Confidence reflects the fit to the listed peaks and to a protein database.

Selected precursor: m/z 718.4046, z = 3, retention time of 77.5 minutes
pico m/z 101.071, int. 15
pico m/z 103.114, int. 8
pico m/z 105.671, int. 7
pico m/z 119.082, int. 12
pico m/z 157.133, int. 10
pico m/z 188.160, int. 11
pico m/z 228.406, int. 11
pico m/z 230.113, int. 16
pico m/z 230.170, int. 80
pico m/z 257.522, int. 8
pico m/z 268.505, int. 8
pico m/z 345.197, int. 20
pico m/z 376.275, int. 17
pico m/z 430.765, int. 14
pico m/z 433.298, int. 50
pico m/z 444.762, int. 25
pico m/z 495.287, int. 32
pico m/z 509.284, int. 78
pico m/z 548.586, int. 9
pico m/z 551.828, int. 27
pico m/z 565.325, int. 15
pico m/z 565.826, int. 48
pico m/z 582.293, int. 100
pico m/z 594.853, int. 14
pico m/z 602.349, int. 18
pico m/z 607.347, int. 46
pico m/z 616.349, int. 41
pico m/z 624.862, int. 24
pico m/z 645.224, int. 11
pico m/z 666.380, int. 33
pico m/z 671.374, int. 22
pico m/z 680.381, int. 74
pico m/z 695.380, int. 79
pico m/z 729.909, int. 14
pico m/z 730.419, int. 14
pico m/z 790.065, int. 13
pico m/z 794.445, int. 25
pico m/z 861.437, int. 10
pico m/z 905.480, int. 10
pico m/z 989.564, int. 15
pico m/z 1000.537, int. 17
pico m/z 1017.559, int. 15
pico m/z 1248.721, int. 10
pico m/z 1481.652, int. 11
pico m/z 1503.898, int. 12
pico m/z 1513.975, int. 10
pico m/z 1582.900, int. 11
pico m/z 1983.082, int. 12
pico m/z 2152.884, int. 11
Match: (tmt)-DK(tmt)GEELTQVLC(mmts)GK(tmt) 99%
Mass error: +3.7 ppm
Explained intensity: 68%
Cleavages seen: 10 of 12
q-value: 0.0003
Protein match: CD34 molecule (CD34, A0A5F9CGD3)
Location: 236-248
Species: Oryctolagus cuniculus
Neutral mass: 2152.192 Da
Order not fixed by the main ion series: K2-E4
Annotated peaks: 101.071 = imm Q, 230.113 = int. TQ, 230.170 = intact tag, 345.197 = b1+, 376.275 = y1+, 433.298 = y2+, 444.762 = b4++, 509.284 = b5++, 565.826 = b6++, 582.293 = y3+, 607.347 = b7-H2O++, 616.349 = b7++, 671.374 = b8-H2O++, 680.381 = b8++, 695.380 = y4+, 729.909 = b9++, 794.445 = y5+, 905.480 = y6-NH3+, 989.564 = a5+, 1000.537 = b5-NH3+, 1017.559 = b5+

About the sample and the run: Species: Oryctolagus cuniculus. Experimental condition: strain: New Zealand White; material: left ventricular myocardium; tmt channels: daunorubicin-treated and saline control, 3 animals each. Protein digestion was performed with trypsin. Measured on Q Exactive (HCD).